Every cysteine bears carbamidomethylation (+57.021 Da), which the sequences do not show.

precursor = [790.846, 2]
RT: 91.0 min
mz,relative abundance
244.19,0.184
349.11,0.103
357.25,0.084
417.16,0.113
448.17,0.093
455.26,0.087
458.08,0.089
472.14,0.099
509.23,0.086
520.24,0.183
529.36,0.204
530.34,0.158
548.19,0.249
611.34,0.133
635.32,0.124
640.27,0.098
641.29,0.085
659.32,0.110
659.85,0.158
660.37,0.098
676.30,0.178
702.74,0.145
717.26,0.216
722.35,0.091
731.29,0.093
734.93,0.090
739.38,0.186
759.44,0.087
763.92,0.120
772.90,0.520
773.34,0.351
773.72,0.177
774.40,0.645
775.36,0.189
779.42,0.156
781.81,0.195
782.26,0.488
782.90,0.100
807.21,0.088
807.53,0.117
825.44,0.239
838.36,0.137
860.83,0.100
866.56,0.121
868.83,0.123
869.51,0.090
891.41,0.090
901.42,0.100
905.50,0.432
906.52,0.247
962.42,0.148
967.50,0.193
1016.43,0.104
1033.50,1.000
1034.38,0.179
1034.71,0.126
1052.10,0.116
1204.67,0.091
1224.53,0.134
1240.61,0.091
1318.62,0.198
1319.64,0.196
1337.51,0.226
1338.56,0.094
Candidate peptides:
1. MMDGIQMGGMGDLPK - 99%
PTMs: none
Theoretical neutral mass: 1579.6867 Da
Explained intensity: 53%
Bond coverage: 10 of 14
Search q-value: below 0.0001
Protein: Uncharacterized protein (AB1Y20_004056, A0AB34J8V3)
Location: 155-169
Protein's organism: Prymnesium parvum
Neutral mass: 1579.677 Da
Residues whose order the peaks leave open: D3-I5, P14-K15
Annotated peaks:
| m/z | ion |
|---|---|
| 244.19 | y(2) |
| 357.25 | y(3) |
| 472.14 | y(4) |
| 529.36 | y(5) |
| 660.37 | y(6) |
| 717.26 | y(7) |
| 774.40 | y(8) |
| 905.50 | y(9) |
| 1033.50 | y(10) |
| 1318.62 | y(13) |
| 659.85 | y(13) 2+ |
| 548.19 | b(5) |
| 676.30 | b(6) |
| 807.21 | b(7) |
| 1224.53 | b(12) |
| 1337.51 | b(13) |
| 455.26 | y(4)-NH3 |
| 1016.43 | y(10)-NH3 |
| 417.16 | b(4)-H2O |
| 659.32 | b(6)-NH3 |
| 520.24 | a(5) |
| 782.26 | precursor-H2O 2+ |
| 775.36 | y(8) isotope |
| 906.52 | y(9) isotope |
| 1319.64 | y(13) isotope |
| 1338.56 | b(13) isotope |

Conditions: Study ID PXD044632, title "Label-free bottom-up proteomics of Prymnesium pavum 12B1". The sample was taken from Prymnesium parvum. Sample conditions: strain: 12B1; material: lyophilized cell pellet; extract: tryptic peptides (urea/SDS lysate). The digesting enzyme was trypsin. The instrument was Orbitrap Fusion, and the fragmentation method was CID. Low-resolution MS/MS; allow 0.5 m/z on fragment masses.